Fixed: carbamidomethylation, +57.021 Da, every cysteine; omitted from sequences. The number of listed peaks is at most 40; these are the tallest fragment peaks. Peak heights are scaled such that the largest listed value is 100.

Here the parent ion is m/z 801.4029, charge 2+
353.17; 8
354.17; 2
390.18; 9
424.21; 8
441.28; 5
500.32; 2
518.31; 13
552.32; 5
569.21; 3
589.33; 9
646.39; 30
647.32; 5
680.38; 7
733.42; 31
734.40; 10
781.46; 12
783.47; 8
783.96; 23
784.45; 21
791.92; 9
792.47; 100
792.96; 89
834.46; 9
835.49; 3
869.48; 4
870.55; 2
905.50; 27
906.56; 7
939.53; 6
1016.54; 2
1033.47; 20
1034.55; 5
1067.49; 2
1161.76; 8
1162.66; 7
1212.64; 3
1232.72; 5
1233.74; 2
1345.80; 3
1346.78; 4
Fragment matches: 390.18 (y3 +SQR), 518.31 (y4 +Q), 589.33 (y5 +A), 646.39 (y6 +G), 733.42 (y7 +S), 905.50 (y9 +TA), 1033.47 (y10 +Q), 1161.76 (y11 +Q), 1232.72 (y12 +A), 1345.80 (y13 +L), 441.28 (b4), 569.21 (b5 +Q), 869.48 (b8 +QTA), 1212.64 (b12), 500.32 (y4-H2O), 1016.54 (y10-NH3), 353.17 (b3-NH3), 424.21 (b4-NH3), 552.32 (b5-NH3), 680.38 (b6-NH3), 781.46 (b7-NH3), 939.53 (b9-NH3), 1067.49 (b11-NH3), 792.47 (precursor-H2O++), 354.17 (b3-NH3 iso1), 647.32 (y6 iso1), 734.40 (y7 iso1), 870.55 (b8 iso1), 906.56 (y9 iso1), 1034.55 (y10 iso1), 1162.66 (y11 iso1), 1233.74 (y12 iso1)
First choice: QQLAQQTASGAQSQR (prob. 99%)
Modified residues: none | Molecular formula: C63H108N24O25 | Monoisotopic mass: 1600.7917 Da | Precursor mass error: -0.3 ppm | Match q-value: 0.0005 | Source protein: OmpA-like domain-containing protein (BAE27_07260, A0A1E7YMX5) | Residues: 123-137 | Protein's organism: Acidithiobacillus caldus | Observed mass: 1600.791 Da

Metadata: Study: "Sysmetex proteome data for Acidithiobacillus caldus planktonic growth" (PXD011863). The sample analysed here came from Acidithiobacillus caldus. Part of a biomining project studying planktonic and mineral-attached (biofilm) cells of acidophilic bacteria during chalcopyrite bioleaching, alone or in combinations and inoculation orders. This dataset holds proteomes of planktonic Acidithiobacillus caldus cells. Cells pelleted, proteins acetone-precipitated, urea/thiourea dissolved, reduced, alkylated, digested with LysC and trypsin, STAGE-tip cleanup; nanoUPLC HSS T3 C18, 180 min gradient, LTQ Orbitrap Elite positive mode, CID ion-trap MS/MS. Sample details: material: planktonic cells. The digesting enzyme was trypsin. Acquisition was done on LTQ Orbitrap Elite. Expect fragment mass errors of up to 0.5 m/z.